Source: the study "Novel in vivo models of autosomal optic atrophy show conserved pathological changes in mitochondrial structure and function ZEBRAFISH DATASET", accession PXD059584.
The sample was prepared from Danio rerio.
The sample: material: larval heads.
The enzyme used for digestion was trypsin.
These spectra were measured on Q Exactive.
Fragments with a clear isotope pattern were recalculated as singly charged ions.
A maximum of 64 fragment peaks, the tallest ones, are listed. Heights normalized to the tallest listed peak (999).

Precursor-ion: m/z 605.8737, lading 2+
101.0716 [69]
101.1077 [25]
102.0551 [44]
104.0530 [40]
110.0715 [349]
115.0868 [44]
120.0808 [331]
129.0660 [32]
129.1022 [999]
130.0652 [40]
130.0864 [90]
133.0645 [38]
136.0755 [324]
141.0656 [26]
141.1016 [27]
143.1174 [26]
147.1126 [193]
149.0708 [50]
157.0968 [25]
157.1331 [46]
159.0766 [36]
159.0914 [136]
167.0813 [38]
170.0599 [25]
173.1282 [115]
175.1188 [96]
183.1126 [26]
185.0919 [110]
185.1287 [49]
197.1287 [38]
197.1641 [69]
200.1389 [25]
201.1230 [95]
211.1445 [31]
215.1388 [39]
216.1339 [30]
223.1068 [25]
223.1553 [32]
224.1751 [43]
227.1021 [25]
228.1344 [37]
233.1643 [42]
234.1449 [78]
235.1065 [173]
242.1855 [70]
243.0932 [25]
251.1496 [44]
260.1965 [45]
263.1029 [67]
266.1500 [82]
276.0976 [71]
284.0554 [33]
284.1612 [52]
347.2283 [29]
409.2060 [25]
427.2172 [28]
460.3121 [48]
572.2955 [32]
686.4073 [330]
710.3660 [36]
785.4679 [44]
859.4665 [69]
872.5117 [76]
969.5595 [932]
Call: KIPSVPESLLK
Chance of being right: 99%
Calculated monoisotopic mass: 1209.7333 Da
Mass error: -0.4 ppm
Species: Danio rerio
What each peak is:
- 101.1077: a1+
- 102.0551: Imm-E
- 129.1022: y1-H2O+
- 130.0864: y1-NH3+
- 147.1126: y1+
- 224.1751: b2-H2O+
- 242.1855: b2+
- 260.1965: y2+
- 266.1500: int(PSV-H2O)
- 284.1612: int(PSV)
- 427.2172: int(PESL)
- 460.3121: y4+
- 686.4073: y6+
- 785.4679: y7+
- 872.5117: y8+
- 969.5595: y9+